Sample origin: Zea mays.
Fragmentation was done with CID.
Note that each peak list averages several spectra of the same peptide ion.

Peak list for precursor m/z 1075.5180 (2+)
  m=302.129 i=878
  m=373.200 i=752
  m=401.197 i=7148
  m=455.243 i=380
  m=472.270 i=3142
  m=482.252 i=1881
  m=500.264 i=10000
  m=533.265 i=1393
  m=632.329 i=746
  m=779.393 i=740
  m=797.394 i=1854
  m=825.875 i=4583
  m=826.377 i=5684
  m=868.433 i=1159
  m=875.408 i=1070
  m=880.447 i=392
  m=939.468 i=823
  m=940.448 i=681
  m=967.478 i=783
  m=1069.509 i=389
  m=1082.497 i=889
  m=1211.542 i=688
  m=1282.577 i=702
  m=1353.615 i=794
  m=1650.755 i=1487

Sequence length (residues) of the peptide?
Peptide length = 20 residues.

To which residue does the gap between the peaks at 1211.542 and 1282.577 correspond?
The peaks are 71.035 apart, matching alanine (A) with residue mass 71.037.

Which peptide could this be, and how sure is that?
VTAEVPAEAAEDSTFVEAWK
Conf.: 99%

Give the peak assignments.
b5 500.26
b4 401.20
y15^2+ isotope 826.38
y15^2+ 825.88
a5 472.27
b5-H2O 482.25
b8 797.39
y15 1650.76
y4 533.27
b9 868.43
y16^2+ 875.41
y9 1082.50
int(TAE) 302.13
b10 939.47
y12 1353.62
y8 967.48
a4 373.20
y5 632.33
y6 779.39
y11 1282.58
y10 1211.54
y7 880.45

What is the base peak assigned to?
Peak m/z 500.264 -> b5: the first 5 residues (VTAEV), charge 1+.

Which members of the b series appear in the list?
b4, b5, b8, b9 and b10.